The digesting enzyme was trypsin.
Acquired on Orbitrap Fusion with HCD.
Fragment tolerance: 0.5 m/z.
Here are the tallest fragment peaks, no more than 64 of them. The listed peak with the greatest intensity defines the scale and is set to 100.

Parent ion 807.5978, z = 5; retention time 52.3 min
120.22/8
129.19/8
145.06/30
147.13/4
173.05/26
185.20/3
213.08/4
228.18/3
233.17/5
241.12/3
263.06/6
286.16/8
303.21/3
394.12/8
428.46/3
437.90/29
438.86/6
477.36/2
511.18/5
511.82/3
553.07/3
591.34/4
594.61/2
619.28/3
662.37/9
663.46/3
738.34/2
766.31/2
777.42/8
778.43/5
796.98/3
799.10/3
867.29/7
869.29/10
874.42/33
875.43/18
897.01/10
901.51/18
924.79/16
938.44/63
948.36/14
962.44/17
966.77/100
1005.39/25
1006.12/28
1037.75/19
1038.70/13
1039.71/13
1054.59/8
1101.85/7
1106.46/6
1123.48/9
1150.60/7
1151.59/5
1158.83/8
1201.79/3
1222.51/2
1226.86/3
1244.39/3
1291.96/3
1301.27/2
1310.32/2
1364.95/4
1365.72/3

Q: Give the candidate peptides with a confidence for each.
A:
  TALFENDKNAAIENDSVKPTRPSSNAIEFPDANCAGVK, probability 99%

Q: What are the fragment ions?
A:
| m/z | ion |
|---|---|
| 120.22 | imm. F |
| 129.19 | y1-H2O |
| 145.06 | a2 |
| 147.13 | y1 |
| 173.05 | b2 |
| 228.18 | y2-H2O |
| 286.16 | b3 |
| 303.21 | y3 |
| 437.90 | y9^2 |
| 477.36 | y5 |
| 591.34 | y6 |
| 662.37 | y7 |
| 663.46 | y7 iso1 |
| 777.42 | y8 |
| 778.43 | y8 iso1 |
| 874.42 | y9 |
| 875.43 | y9 iso1 |
| 901.51 | b8-H2O |
| 924.79 | b26^3 |
| 938.44 | y18^2 |
| 962.44 | b27^3 |
| 1005.39 | b28^3 |
| 1037.75 | y20^2 |
| 1054.59 | b29^3 |
| 1101.85 | y21^2 |
| 1150.60 | y11 |
| 1151.59 | y11 iso1 |